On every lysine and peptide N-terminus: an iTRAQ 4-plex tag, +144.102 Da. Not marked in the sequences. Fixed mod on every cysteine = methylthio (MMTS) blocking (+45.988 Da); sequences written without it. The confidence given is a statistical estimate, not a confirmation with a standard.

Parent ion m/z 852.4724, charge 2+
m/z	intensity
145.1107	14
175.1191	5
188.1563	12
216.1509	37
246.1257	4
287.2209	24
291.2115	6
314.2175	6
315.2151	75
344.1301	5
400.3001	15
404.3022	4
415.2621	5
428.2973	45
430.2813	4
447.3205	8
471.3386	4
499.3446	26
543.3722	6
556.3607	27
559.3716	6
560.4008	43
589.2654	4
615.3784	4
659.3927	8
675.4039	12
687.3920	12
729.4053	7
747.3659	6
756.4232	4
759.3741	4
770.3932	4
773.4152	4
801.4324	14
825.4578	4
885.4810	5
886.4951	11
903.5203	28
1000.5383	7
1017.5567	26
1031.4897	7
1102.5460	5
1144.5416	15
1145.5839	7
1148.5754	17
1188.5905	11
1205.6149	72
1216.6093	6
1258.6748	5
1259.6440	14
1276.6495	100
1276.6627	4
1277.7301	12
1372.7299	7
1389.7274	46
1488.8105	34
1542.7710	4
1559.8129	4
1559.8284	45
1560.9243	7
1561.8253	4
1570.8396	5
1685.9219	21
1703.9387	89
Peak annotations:
- y1, 175.1191
- y2, 447.3205
- y3, 560.4008
- y6, 903.5203
- y7, 1017.5567
- y9, 1205.6149
- y10, 1276.6627
- y11, 1389.7274
- y12, 1488.8105
- b2, 315.2151
- b3, 428.2973
- b4, 499.3446
- b5, 556.3607
- b6, 687.3920
- b7, 801.4324
- b10, 1144.5416
- y2-NH3, 430.2813
- y3-NH3, 543.3722
- y6-NH3, 886.4951
- y7-NH3, 1000.5383
- y9-NH3, 1188.5905
- y10-H2O, 1258.6748
- y10-NH3, 1259.6440
- y11-NH3, 1372.7299
- b12-H2O 2+, 756.4232
- a2, 287.2209
- a3, 400.3001
- a4, 471.3386
- int. PMDLK, 729.4053
- whole tag, 145.1107
First choice: AVIAGMNPMDLKR
Confidence: high
PTMs: only the fixed ones
Chemical formula: C68[13C]6H130N20[15N]2O19S2
Calculated mass: 1702.9466 Da
Mass error: -9.6 ppm
Matched intensity: 56%
Bond coverage: 10 of 12
Protein match: Chaperonin GroEL (groEL, B5EN19)
Protein's organism: Acidithiobacillus ferrooxidans
Residues the ladder does not order: P8-D10

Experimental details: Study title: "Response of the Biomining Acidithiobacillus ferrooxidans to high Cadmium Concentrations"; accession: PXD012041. The sample was obtained from Acidithiobacillus ferrooxidans ATCC 53993. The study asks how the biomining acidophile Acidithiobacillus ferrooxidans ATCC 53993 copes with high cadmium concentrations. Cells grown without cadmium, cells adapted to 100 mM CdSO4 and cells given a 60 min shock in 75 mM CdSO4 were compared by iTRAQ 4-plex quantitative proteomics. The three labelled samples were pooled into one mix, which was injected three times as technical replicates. Sample conditions: strain: ATCC 53993; material: cells; itraq mix: control (114), adapted to 100 mM CdSO4 (115), 60 min shock in 75 mM CdSO4 (116). The peptides result from digestion with trypsin. These spectra were measured on TripleTOF 5600.